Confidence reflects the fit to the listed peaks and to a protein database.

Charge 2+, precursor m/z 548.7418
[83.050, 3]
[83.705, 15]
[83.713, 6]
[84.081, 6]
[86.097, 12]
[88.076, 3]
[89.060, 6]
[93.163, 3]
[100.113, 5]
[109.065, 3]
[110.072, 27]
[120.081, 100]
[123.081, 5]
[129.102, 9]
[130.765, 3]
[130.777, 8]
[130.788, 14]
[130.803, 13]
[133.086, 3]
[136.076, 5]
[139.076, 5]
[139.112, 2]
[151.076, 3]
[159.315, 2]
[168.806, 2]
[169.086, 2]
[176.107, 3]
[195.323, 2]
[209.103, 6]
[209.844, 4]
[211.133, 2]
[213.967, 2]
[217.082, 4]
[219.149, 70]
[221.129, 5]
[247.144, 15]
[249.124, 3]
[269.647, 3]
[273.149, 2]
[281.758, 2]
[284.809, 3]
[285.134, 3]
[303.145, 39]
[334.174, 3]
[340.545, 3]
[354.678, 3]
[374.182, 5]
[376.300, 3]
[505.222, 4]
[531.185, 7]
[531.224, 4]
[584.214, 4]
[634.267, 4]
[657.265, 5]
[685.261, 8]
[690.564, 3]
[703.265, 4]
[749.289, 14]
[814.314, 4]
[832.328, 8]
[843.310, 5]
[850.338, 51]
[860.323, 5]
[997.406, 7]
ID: VFTDEMAHF (prob. 0.99)
Elemental formula: C50H69N11O15S; Theoretical neutral mass: 1095.4695 Da; Explained intensity: 62%; Bond coverage: 7 of 8; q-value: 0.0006; Stretches of unproven order: H8-F9
What each peak is:
* 120.081 = Imm-F
* 219.149 = a2
* 850.338 = y7
* 303.145 = y2
* 110.072 = Imm-H
* 247.144 = b2
* 749.289 = y6
* 832.328 = y7-H2O
* 997.406 = y8
* 209.103 = internal-AH
* 221.129 = internal-FT-CO
* 374.182 = y3
* 217.082 = internal-TD
* 505.222 = y4
* 634.267 = y5
* 249.124 = internal-FT
* 285.134 = y2-H2O

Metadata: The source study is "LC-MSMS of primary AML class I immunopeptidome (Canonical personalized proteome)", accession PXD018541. The sample analysed here came from Homo sapiens. Recorded for this sample: material: leukemic blasts; clinical group: acute myeloid leukemia; extract: MHC class I peptides. Protease digestion: not performed. For these measurements the instrument was Q Exactive HF.